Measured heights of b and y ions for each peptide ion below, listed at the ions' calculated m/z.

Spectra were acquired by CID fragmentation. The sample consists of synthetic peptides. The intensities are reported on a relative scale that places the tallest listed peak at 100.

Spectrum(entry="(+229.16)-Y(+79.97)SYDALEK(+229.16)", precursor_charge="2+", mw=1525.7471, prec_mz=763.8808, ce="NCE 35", mz=[1151.486,1054.562,1022.443,967.530,909.359,838.322,804.466,723.295,689.440,618.402,560.232,505.318,473.200,376.276,345.223], ab=[28,15,14,8,12,100,10,94,90,11,5,15,10,30,3], label=["b7","y7","b6","y6","b5","b4","y5","b3","y4","y3","b2","y2","b1","y1","y4 2+"])

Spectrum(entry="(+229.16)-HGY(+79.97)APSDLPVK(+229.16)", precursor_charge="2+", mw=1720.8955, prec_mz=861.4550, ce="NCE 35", mz=[1355.681,1346.634,1298.660,1247.566,1150.513,1055.630,1037.429,984.593,922.402,887.540,835.370,800.508,738.317,685.481,678.344,673.821,667.280,649.833,624.287,572.397,528.319,519.218,475.344,424.251,418.189,376.276,367.229], ab=[13,14,4,2,26,9,99,22,1,3,7,10,20,100,1,2,21,1,2,38,2,2,4,4,1,32,10], label=["y10","b10","y9","b9","b8","y8","b7","y7","b6","y6","b5","y5","b4","y4","y10 2+","b10 2+","b3","y9 2+","b9 2+","y3","y8 2+","b7 2+","y2","b2","b5 2+","y1","b1"])

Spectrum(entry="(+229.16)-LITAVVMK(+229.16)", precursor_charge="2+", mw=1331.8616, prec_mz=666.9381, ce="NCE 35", mz=[990.622,957.600,877.538,826.560,776.490,727.492,705.453,628.423,606.385,557.386,507.316,456.338,376.276,343.254], ab=[65,15,100,47,43,60,49,50,68,42,61,59,32,75], label=["y7","b7","y6","b6","y5","b5","y4","b4","y3","b3","y2","b2","y1","b1"])

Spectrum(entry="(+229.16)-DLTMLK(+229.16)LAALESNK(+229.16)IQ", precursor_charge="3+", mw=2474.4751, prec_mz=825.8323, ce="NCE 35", mz=[1415.870,1344.833,1315.778,1273.795,1202.694,1165.210,1160.711,1131.657,1108.668,1066.150,1060.620,1009.608,959.084,947.536,930.039,893.564,873.018,837.022,829.502,818.493,803.453,764.980,731.461,708.438,690.369,672.920,658.393,637.401,617.418,580.859,566.332,559.329,458.281,345.197], ab=[3,3,14,3,26,9,91,40,14,34,34,20,14,43,23,11,26,14,31,9,17,57,20,86,17,100,9,86,11,74,6,20,11,23], label=["b9","b8","y10","b7","y9","b15 2+","b6","y8","b14 2+","y15 2+","y7","y14 2+","y13 2+","y6","b13 2+","y12 2+","b12 2+","y11 2+","b11 2+","y5","b5","b10 2+","y4","b9 2+","b4","b8 2+","y10 2+","b7 2+","y3","b6 2+","y8 2+","b3","b2","b1"])

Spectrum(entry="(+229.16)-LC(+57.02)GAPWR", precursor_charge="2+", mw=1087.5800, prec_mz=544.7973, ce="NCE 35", mz=[914.476,746.340,728.396,631.344,586.310,560.306,529.288,503.285,458.251,361.198,343.254,175.119], ab=[36,47,8,100,15,14,8,13,15,1,23,15], label=["b6","y6","b5","b4","y5","b3","y4","b2","y3","y2","b1","y1"])

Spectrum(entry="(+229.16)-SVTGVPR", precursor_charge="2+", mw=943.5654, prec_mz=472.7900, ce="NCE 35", mz=[770.461,673.408,628.378,574.340,529.309,517.318,428.262,416.271,371.240,317.202,272.172,175.119], ab=[9,100,19,45,23,9,12,14,3,15,18,16], label=["b6","b5","y6","b4","y5","b3","y4","b2","y3","b1","y2","y1"])

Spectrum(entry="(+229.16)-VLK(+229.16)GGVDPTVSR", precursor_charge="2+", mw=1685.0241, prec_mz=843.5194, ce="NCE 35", mz=[1511.920,1357.800,1244.716,1127.719,1012.692,887.458,799.581,712.948,679.404,564.363,559.320], ab=[1,2,1,97,2,2,6,1,2,5,100], label=["b11","y11","y10","b7","b6","y9","b3","b10 2+","y11 2+","b7 2+","y5"])

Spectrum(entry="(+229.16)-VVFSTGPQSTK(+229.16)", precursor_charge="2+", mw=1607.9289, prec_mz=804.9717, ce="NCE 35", mz=[1280.705,1233.668,1181.636,1132.620,1045.588,1034.568,947.536,917.529,846.488,820.477,789.467,763.455,692.414,662.407,575.375,564.355,477.323,474.272,428.307,395.237,376.276,329.239], ab=[80,12,95,11,19,89,60,1,100,35,76,44,6,57,72,39,25,1,89,2,31,86], label=["y10","b10","y9","b9","b8","y8","y7","b7","y6","b6","y5","b5","y4","b4","b3","y3","y2","y7 2+","b2","y5 2+","y1","b1"])